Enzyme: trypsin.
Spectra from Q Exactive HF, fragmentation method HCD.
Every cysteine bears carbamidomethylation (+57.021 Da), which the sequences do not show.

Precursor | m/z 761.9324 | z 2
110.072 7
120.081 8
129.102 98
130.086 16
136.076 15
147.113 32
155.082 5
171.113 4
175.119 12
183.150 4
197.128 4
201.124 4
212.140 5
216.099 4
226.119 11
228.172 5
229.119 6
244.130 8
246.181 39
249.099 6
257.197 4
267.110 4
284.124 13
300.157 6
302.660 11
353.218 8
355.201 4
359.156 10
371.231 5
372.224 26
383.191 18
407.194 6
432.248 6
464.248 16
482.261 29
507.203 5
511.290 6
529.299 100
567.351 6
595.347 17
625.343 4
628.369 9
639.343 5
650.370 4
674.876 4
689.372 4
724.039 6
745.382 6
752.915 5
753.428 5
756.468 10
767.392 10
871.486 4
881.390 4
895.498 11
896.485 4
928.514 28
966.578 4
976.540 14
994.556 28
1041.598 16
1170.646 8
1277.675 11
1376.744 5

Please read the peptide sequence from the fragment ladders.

The precursor sits at m/z 761.9324 with charge 2+, so the neutral mass is 1521.850 Da.

y ladder (C-terminus first), start = water + proton (19.018):
y1 147.113: +128.095 = K
y2 246.181: +99.068 = V
y? 432.248: +186.067 = a gap that fits W, or A + D, or E + G (order open)
y? 529.299: +97.051 = P
y? 628.369: +99.070 = V
y? 756.468: +128.099 = K
y? 871.486: +115.018 = D
y? 928.514: +57.028 = G
y? 1041.598: +113.084 = L/I
y? 1170.646: +129.048 = E
Beyond the last y ion, up to the whole peptide (MH+): 352.21 = a gap that this step does not resolve

b ions: N-terminus first, starting mass one proton (1.007):
b? 353.218: +352.211 = a gap that this step does not resolve
b? 482.261: +129.043 = E
b? 595.347: +113.086 = L/I
b? 767.392: +172.045 = a gap that fits D + G (order open)
b? 895.498: +128.106 = K
b? 994.556: +99.058 = V
b? 1277.675: +283.119 = a gap that fits P + W (order open)
b? 1376.744: +99.069 = V
Gap between the last b ion and the whole peptide (MH+, less water): 128.10 = K

Putting the steps together: [gap 352.211]ELGDKVP[gap 186.067]VK. This is not a full sequence. L = Leu or Ile.

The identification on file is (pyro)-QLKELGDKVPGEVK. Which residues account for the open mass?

- (pyro)-QLK: calculated 352.211, observed 352.211
- GE: calculated 186.064, observed 186.067
Its calculated mass is 1521.840 Da, and the precursor gives 1521.850.

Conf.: 0.99
Ions assigned:
  129.102 y1-H2O
  130.086 y1-NH3
  147.113 y1
  155.082 int PG
  171.113 int LG
  197.128 a2
  201.124 int EV-CO
  228.172 y2-H2O
  229.119 int EV
  244.130 int DK
  246.181 y2
  284.124 int PGE
  300.157 int ELG
  353.218 b3
  371.231 int LKE
  383.191 int VPGE
  432.248 y4
  464.248 b4-H2O
  482.261 b4
  511.290 y5-H2O
  529.299 y5
  567.351 a5
  595.347 b5
  628.369 y6
  639.343 b12 2+
  752.915 precursor-H2O 2+
  756.468 y7
  767.392 b7
  871.486 y8
  895.498 b8
  928.514 y9
  976.540 b9-H2O
  994.556 b9
  1041.598 y10
  1170.646 y11
  1277.675 b12
  1376.744 b13